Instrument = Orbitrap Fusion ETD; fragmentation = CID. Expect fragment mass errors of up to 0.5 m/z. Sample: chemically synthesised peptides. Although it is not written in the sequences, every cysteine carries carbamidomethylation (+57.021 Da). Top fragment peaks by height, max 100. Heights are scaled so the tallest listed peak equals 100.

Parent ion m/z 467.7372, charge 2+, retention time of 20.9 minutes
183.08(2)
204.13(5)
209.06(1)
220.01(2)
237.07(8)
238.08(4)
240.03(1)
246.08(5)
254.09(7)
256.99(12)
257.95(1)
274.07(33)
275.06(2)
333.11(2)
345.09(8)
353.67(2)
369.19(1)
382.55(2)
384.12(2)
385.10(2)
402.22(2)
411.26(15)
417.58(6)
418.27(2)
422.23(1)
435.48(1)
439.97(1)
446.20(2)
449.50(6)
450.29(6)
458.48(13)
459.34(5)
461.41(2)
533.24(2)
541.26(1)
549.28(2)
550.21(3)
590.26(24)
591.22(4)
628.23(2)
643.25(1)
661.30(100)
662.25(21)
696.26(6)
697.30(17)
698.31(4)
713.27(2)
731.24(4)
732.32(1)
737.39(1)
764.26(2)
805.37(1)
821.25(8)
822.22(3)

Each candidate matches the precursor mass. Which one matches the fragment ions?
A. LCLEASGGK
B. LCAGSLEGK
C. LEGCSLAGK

(B)
Matched b and y ions stand at 7 for A, 12 for B and 6 for C.

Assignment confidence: high
Peak annotations:
* 204.13 = y2
* 246.08 = a2
* 274.07 = b2
* 345.09 = b3
* 384.12 = b4-H2O
* 411.26 = y8++
* 446.20 = y4
* 458.48 = p-H2O++
* 533.24 = y5
* 590.26 = y6
* 591.22 = y6 M+1
* 661.30 = y7
* 662.25 = y7 M+1
* 731.24 = b7
* 732.32 = b7 M+1
* 821.25 = y8
* 822.22 = y8 M+1